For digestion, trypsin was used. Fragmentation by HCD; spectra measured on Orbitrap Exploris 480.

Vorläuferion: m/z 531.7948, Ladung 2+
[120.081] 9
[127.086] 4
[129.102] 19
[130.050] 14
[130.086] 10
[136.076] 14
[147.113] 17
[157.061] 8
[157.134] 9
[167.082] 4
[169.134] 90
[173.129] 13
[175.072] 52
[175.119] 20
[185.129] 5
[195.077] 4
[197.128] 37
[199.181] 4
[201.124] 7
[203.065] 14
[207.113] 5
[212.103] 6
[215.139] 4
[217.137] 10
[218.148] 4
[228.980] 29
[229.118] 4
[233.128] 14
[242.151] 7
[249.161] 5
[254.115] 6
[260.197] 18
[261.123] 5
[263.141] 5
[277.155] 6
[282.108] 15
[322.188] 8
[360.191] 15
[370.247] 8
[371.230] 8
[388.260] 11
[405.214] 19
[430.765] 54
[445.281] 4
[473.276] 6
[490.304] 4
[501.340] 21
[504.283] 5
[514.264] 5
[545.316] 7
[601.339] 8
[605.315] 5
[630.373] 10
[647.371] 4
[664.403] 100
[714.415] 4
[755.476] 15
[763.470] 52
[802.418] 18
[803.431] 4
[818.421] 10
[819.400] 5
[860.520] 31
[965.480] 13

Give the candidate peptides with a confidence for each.
DSPVYLQLK
Conf.: 0.99

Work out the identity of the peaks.
664.403 [y5], 169.134 [PV-CO internal], 430.765 [y7 2+], 175.072 [a2], 763.470 [y6], 197.128 [PV internal], 860.520 [y7], 501.340 [y4], 129.102 [y1-H2O], 405.214 [YLQ internal], 260.197 [y2], 147.113 [y1], 282.108 [b3-H2O], 360.191 [PVY internal], 203.065 [b2], 136.076 [Y immonium], 130.086 [y1-NH3], 371.230 [y3-NH3], 370.247 [y3-H2O], 242.151 [LQ internal], 473.276 [PVYL internal], 277.155 [YL internal], 504.283 [VYLQ internal], 249.161 [YL-CO internal], 263.141 [VY internal], 647.371 [y5-NH3], 714.415 [PVYLQL internal]

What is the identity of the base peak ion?
The ion observed at m/z 664.403 is y5. It represents the last 5 residues (YLQLK), charge 1+.

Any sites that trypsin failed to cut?
No missed sites.

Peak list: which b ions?
b2.